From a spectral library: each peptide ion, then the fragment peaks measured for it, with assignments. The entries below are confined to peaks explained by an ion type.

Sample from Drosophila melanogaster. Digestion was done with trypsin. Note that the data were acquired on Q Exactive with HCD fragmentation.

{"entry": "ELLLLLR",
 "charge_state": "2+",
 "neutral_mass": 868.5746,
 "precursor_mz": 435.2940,
 "mz": [102.0552, 158.0920, 175.1189, 199.1802, 215.1388, 225.1229, 227.1754, 243.1330, 271.1761, 288.2027, 338.2061, 340.2602, 384.2619, 401.2863, 514.3708, 627.4548],
 "int": [0.095, 0.094, 0.542, 0.378, 0.746, 0.109, 0.298, 0.258, 0.195, 0.343, 0.152, 0.072, 0.098, 1.000, 0.977, 0.816],
 "assignment": ["a1+", "y1-NH3+", "y1+", "LL-CO internal", "a2+", "b2-H2O+", "LL internal", "b2+", "y2-NH3+", "y2+", "b3-H2O+", "LLL internal", "y3-NH3+", "y3+", "y4+", "y5+"]}
Match probability: 98%

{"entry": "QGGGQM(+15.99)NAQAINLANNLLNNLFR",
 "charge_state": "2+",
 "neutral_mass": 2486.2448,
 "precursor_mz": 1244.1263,
 "mz": [120.0807, 175.1184, 283.1016, 300.1284, 322.1856, 411.1597, 435.2725, 549.3133, 558.1942, 663.3562, 672.2346, 743.2745, 776.4374, 942.3714, 1003.5650, 1117.6062, 1188.6426, 1235.6145, 1301.7250, 1415.7712, 1528.8512, 1599.8976, 1727.9490],
 "int": [0.262, 0.438, 0.201, 0.279, 0.309, 0.552, 0.204, 0.337, 0.476, 0.567, 0.275, 0.879, 0.451, 0.409, 0.275, 0.482, 0.720, 0.318, 0.331, 1.000, 0.434, 0.482, 0.323],
 "assignment": ["Imm-F", "y1+", "b4-NH3+", "b4+", "y2+", "b5-NH3+", "y3+", "y4+", "b6-NH3+", "y5+", "b7-NH3+", "b8-NH3+", "y6+", "b10-NH3+", "y8+", "y9+", "y10+", "precursor-NH3++", "y11+", "y12+", "y13+", "y14+", "y15+"]}
Match probability: 99%

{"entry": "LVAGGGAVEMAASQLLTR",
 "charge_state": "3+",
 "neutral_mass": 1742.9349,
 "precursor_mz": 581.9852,
 "mz": [101.0715, 102.0556, 104.0534, 175.1192, 185.1651, 187.1443, 197.1286, 213.1602, 215.1395, 216.0984, 243.1090, 276.1671, 389.2509, 502.3357, 526.3014, 625.3696, 630.3936, 717.4277, 754.4141, 788.4645, 859.5014, 990.5408, 1119.5822],
 "int": [0.203, 0.307, 0.599, 0.494, 1.000, 0.175, 0.171, 0.433, 0.224, 0.160, 0.241, 0.322, 0.372, 0.376, 0.248, 0.157, 0.238, 0.671, 0.309, 0.780, 0.590, 0.331, 0.271],
 "assignment": ["Imm-Q", "Imm-E", "Imm-M", "y1+", "a2+", "LT-CO internal", "LT-H2O internal", "b2+", "LT internal", "SQ internal", "AGGG internal", "y2+", "y3+", "y4+", "b7+", "b8+", "y5+", "y6+", "b9+", "y7+", "y8+", "y9+", "y10+"]}
Match probability: 99%

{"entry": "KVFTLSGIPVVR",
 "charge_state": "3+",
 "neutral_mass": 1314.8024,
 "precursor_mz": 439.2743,
 "mz": [120.0808, 158.0922, 169.1332, 173.1282, 175.1187, 197.1275, 201.1234, 235.6574, 257.1603, 274.1871, 296.1963, 373.2555, 453.2822, 470.3073, 476.2851],
 "int": [0.513, 0.078, 0.155, 0.123, 0.344, 0.116, 0.113, 0.298, 0.097, 0.148, 0.047, 0.170, 0.068, 1.000, 0.064],
 "assignment": ["Imm-F", "y1-NH3+", "PV-CO internal", "LS-CO internal", "y1+", "PV internal", "LS internal", "y4++", "y2-NH3+", "y2+", "PVV internal", "y3+", "y4-NH3+", "y4+", "b4+"]}
Match probability: 99%

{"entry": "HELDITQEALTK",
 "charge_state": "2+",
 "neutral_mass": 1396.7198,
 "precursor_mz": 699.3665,
 "mz": [101.0711, 102.0551, 110.0714, 129.1021, 130.0862, 147.1125, 215.1388, 230.1131, 230.1490, 239.1134, 248.1598, 249.0976, 258.1076, 267.1082, 359.1553, 361.2437, 362.1812, 380.1926, 410.2017, 432.2813, 483.7286, 495.2187, 561.3234, 608.3029, 691.3407, 709.3514, 790.4295, 837.4069, 903.5147, 966.4534, 1018.5424, 1037.4877, 1131.6221, 1260.6638],
 "int": [0.075, 0.091, 1.000, 0.253, 0.119, 0.218, 0.074, 0.071, 0.073, 0.341, 0.298, 0.211, 0.069, 0.684, 0.061, 0.100, 0.191, 0.074, 0.065, 0.127, 0.081, 0.180, 0.064, 0.151, 0.069, 0.079, 0.101, 0.093, 0.063, 0.107, 0.102, 0.161, 0.208, 0.115],
 "assignment": ["Imm-Q", "Imm-E", "Imm-H", "y1-H2O+", "y1-NH3+", "y1+", "IT internal", "TQ internal", "y2-H2O+", "a2+", "y2+", "b2-H2O+", "QE internal", "b2+", "TQE internal", "y3+", "b3-H2O+", "b3+", "b7-H2O++", "y4+", "b8++", "b4+", "y5+", "b5+", "b6-H2O+", "b6+", "y7+", "b7+", "y8+", "b8+", "y9+", "b9+", "y10+", "y11+"]}
Match probability: 99%

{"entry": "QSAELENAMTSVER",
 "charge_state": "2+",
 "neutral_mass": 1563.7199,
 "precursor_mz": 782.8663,
 "mz": [101.0710, 102.0550, 175.1184, 188.1025, 198.0869, 201.0862, 216.0972, 243.1325, 269.1237, 270.1061, 287.1338, 304.1596, 398.1650, 399.1485, 416.1751, 490.2601, 591.3076, 722.3475, 773.8596, 793.3835, 907.4266, 1036.4700, 1149.5527, 1278.5941, 1349.6343],
 "int": [0.293, 0.312, 0.567, 0.144, 0.320, 0.452, 0.337, 0.157, 0.237, 0.240, 0.249, 0.182, 0.361, 0.448, 0.156, 0.261, 0.415, 0.517, 0.551, 0.465, 0.945, 1.000, 0.639, 0.236, 0.337],
 "assignment": ["a1+", "Imm-E", "y1+", "a2+", "b2-H2O+", "AE internal", "b2+", "EL internal", "b3-H2O+", "b3-NH3+", "b3+", "y2+", "b4-H2O+", "b4-NH3+", "b4+", "y4+", "y5+", "y6+", "precursor-H2O++", "y7+", "y8+", "y9+", "y10+", "y11+", "y12+"]}
Match probability: 99%